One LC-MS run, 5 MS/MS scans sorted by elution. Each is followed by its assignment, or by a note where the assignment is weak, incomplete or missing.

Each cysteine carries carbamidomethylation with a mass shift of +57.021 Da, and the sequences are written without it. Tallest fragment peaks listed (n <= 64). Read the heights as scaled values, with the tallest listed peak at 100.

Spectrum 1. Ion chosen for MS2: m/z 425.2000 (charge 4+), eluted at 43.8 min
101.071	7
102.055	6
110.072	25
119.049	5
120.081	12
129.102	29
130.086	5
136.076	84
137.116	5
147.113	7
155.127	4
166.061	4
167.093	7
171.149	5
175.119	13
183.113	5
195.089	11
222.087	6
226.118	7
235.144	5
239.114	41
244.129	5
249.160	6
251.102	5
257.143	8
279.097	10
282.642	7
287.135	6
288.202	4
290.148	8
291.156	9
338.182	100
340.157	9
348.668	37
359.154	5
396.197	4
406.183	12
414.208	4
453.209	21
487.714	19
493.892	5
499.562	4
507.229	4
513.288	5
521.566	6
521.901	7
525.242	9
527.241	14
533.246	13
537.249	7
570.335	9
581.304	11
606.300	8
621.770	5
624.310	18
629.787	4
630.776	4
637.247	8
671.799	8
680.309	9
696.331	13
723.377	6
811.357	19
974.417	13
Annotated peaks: 338.18 is b3 | 136.08 is imm. Y | 239.11 is internal-TH | 348.67 is y5²⁺ | 110.07 is imm. H | 453.21 is y3 | 487.71 is y7²⁺ | 811.36 is y6 | 624.31 is b6 | 974.42 is y7 | 175.12 is y1 | 533.25 is y13³⁺ | 696.33 is y5 | 406.18 is y6²⁺ | 581.30 is y4 | 279.10 is internal-YD | 340.16 is y5-NH3²⁺ | 291.16 is y4²⁺ | 680.31 is b12²⁺ | 671.80 is b12-NH3²⁺ | 606.30 is b6-H2O | 101.07 is imm. Q | 537.25 is y8²⁺ | 282.64 is y4-NH3²⁺ | 723.38 is b7 | 287.14 is internal-TGQ | 359.15 is internal-DDK | 251.10 is internal-YD-CO | 183.11 is b2-H2O | 244.13 is internal-DK | 499.56 is y12³⁺ | 629.79 is y10²⁺
Plausible peptides:
1. VTHTGQVYDDKDYR via the M+1 peak (prob. 90%)
Modifications: none | Bond coverage: 12 of 13

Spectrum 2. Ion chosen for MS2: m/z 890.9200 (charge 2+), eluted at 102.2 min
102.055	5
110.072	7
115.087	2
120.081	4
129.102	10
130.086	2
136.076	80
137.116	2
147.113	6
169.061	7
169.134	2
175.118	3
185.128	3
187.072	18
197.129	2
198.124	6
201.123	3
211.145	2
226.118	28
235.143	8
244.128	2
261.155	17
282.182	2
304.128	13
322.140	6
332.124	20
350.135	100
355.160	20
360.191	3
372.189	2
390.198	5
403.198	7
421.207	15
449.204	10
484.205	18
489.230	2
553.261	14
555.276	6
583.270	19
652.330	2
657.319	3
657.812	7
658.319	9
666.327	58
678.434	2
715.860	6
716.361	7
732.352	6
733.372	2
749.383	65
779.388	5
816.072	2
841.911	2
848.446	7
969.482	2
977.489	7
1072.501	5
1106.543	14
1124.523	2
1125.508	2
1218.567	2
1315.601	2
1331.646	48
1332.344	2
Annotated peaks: 350.14 is b3 | 136.08 is imm. Y | 749.38 is y6 | 666.33 is y11²⁺ | 1331.65 is y11 | 226.12 is internal-PQ | 332.12 is b3-H2O | 355.16 is internal-PQE | 583.27 is internal-PQEEV | 484.21 is internal-PQEE | 187.07 is b2 | 261.16 is y2 | 421.21 is a4 | 553.26 is y4 | 1106.54 is y9 | 129.10 is y1-H2O | 449.20 is b4 | 658.32 is y11-NH3²⁺ 13C | 977.49 is y8 | 657.81 is y11-NH3²⁺ | 848.45 is y7 | 716.36 is y12²⁺ 13C | 169.06 is b2-H2O | 732.35 is y6-NH3 | 322.14 is a3 | 147.11 is y1 | 198.12 is internal-PQ-CO | 715.86 is y12²⁺ | 390.20 is y3 | 102.06 is a1 | 360.19 is internal-YVP | 657.32 is y11-H2O²⁺ | 130.09 is y1-NH3 | 244.13 is y2-NH3 | 372.19 is y3-H2O | 169.13 is internal-VP-CO | 197.13 is internal-VP | 652.33 is y5
Plausible peptides:
1. EGYVPQEEVPVYENK via the M+1 peak (prob. 90%)
Modifications: none | Bond coverage: 12 of 14

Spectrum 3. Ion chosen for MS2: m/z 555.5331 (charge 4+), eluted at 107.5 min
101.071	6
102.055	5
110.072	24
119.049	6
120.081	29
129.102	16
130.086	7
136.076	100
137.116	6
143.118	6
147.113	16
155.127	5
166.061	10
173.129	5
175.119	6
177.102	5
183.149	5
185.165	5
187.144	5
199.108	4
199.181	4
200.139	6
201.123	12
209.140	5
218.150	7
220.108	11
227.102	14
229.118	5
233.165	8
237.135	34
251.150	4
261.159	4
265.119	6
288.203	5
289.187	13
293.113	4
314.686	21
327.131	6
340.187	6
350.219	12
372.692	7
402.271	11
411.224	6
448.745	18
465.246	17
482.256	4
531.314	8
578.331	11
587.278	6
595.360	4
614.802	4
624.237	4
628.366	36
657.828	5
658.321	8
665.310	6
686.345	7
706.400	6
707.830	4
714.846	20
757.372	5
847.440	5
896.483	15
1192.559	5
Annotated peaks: 136.08 is imm. Y | 628.37 is y6 | 237.14 is b2 | 110.07 is imm. H | 314.69 is y6²⁺ | 714.85 is b13²⁺ | 465.25 is b4 | 147.11 is y1 | 129.10 is y1-H2O | 227.10 is internal-PE | 289.19 is y3 | 201.12 is y2-NH3 | 350.22 is b3 | 402.27 is y4 | 578.33 is b5 | 531.31 is y5 | 218.15 is y2 | 130.09 is y1-NH3 | 200.14 is y2-H2O | 411.22 is internal-PEIA | 340.19 is internal-PEI | 101.07 is imm. Q | 229.12 is internal-LD | 209.14 is a2 | 757.37 is y14²⁺ | 102.06 is imm. E | 657.83 is b12²⁺ | 251.15 is internal-HL | 614.80 is y11²⁺ | 707.83 is y13²⁺ | 199.11 is internal-PE-CO
Plausible peptides:
1. VHLDIQVGEHAN[+0.9840]NYPEIAAK (prob. 80%)
2. VHLDIQVGEHANN[+0.9840]YPEIAAK (prob. 20%)
Positional isomers that this scan does not fully resolve.

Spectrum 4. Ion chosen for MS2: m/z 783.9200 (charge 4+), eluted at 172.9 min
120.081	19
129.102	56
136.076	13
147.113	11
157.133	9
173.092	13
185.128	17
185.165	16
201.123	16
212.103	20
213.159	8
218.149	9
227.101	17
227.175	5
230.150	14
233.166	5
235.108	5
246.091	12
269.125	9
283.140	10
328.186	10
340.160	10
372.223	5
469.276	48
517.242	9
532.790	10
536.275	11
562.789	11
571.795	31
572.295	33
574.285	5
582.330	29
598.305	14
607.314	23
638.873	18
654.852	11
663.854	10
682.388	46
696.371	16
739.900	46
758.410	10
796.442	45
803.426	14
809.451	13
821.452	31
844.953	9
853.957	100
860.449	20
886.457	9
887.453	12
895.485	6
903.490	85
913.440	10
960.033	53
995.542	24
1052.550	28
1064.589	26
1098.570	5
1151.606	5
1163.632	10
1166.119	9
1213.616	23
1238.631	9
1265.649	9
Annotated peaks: 853.96 is y17²⁺ | 903.49 is y18²⁺ | 129.10 is y1-H2O | 960.03 is y19²⁺ | 469.28 is y5 | 682.39 is y14²⁺ | 739.90 is y15²⁺ | 796.44 is y16²⁺ | 572.30 is b11²⁺ 13C | 821.45 is y9 | 571.80 is b11²⁺ | 582.33 is y12²⁺ | 1064.59 is y11 | 995.54 is y20²⁺ | 1213.62 is b12 | 607.31 is b12²⁺ | 212.10 is internal-PN | 860.45 is b8 | 120.08 is imm. F | 638.87 is y13²⁺ | 227.10 is internal-PE | 185.13 is internal-AL | 201.12 is y2-NH3 | 185.17 is internal-LV-CO | 230.15 is b2 | 803.43 is b7 | 598.31 is b12-H2O²⁺ | 536.28 is b10²⁺ | 654.85 is b13-H2O²⁺ | 562.79 is b11-H2O²⁺ | 147.11 is y1 | 663.85 is b13²⁺ | 340.16 is internal-GPNA | 283.14 is internal-PNA | 532.79 is y11²⁺ | 328.19 is internal-LVD | 269.13 is internal-GPN | 157.13 is internal-AL-CO | 844.95 is y17-H2O²⁺ | 218.15 is y2 | 213.16 is internal-LV | 235.11 is internal-SF | 372.22 is y4 | 574.29 is internal-PESFL
Plausible peptides:
1. KTPESFLGPNAALVDLDSLVSRPGPTPPGAK via the M+1 peak (prob. 90%)
Modifications: none | Bond coverage: 19 of 30

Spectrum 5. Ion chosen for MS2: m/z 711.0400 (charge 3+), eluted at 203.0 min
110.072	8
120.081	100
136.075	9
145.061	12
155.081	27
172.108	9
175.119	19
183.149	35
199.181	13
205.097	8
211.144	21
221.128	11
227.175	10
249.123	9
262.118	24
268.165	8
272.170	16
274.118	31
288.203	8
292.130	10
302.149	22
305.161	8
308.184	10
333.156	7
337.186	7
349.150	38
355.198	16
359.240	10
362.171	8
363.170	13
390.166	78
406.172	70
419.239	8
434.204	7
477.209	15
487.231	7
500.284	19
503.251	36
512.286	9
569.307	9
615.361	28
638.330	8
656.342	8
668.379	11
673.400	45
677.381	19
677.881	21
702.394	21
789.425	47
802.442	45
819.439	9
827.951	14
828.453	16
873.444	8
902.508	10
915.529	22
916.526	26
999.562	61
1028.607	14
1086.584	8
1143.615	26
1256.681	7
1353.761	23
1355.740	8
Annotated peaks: 120.08 is imm. F | 406.17 is b4 | 999.56 is y9 | 789.43 is y7 | 349.15 is b3 | 183.15 is internal-PL-CO | 274.12 is b2-H2O | 615.36 is y5 | 155.08 is internal-PG | 1143.62 is y11 | 262.12 is internal-FGG | 1353.76 is y13 | 302.15 is internal-PGF | 211.14 is internal-PL | 677.88 is y13²⁺ 13C | 702.39 is y6 | 677.38 is y13²⁺ | 175.12 is y1 | 500.28 is y9²⁺ | 828.45 is y16²⁺ 13C | 355.20 is internal-PLGS | 272.17 is y2 | 477.21 is b5 | 827.95 is y16²⁺ | 145.06 is b1 | 668.38 is y13-H2O²⁺ | 902.51 is y8 | 308.18 is y5²⁺ | 292.13 is b2 | 512.29 is internal-PGFPL | 569.31 is internal-PGFPLG | 819.44 is y16-NH3²⁺ | 268.17 is internal-PLG | 1086.58 is y10 | 419.24 is y3 | 205.10 is internal-FG | 333.16 is internal-FGGA
Plausible peptides:
1. [+43.0058]-TFGGAPGFPLGSPLSSPVFPR (prob. 99%)
Modifications: carbamylation on the N-terminus | Bond coverage: 16 of 20

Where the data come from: The sample material stems from Homo sapiens. Sample conditions: material: prostate tissue, FFPE radical prostatectomy; method: Super-SILAC spike-in standard, Q Exactive; extract: whole cell protein extract, FASP digest, SAX fractionation. Digest: trypsin. Tandem mass spectra were obtained by HCD.